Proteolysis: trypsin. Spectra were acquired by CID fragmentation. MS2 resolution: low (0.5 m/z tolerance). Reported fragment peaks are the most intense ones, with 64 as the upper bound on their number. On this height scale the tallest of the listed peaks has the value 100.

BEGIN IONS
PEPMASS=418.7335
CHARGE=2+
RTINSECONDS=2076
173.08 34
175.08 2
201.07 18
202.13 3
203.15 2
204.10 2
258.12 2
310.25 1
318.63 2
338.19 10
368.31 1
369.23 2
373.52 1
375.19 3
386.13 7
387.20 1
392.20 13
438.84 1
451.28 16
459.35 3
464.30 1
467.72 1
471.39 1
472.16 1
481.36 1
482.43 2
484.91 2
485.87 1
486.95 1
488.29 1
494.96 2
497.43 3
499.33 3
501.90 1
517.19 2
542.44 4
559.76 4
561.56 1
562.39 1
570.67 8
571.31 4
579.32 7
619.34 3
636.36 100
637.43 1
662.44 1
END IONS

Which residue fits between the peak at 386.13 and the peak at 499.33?
A difference of 113.20 is observed; it matches leucine or isoleucine (L/I), residue mass 113.08.

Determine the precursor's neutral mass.
835.452 Da, obtained as 2 × (m/z − 1.00728).

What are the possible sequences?
SLGQIYR
Posterior probability: 0.90

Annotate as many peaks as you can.
a2 at 173.08; y1 at 175.08; b2 at 201.07; y2 at 338.19; y6++ at 375.19; b4 at 386.13; b4 13C at 387.20; y3 at 451.28; b5 at 499.33; y4 at 579.32; y5-NH3 at 619.34; y5 at 636.36; y5 13C at 637.43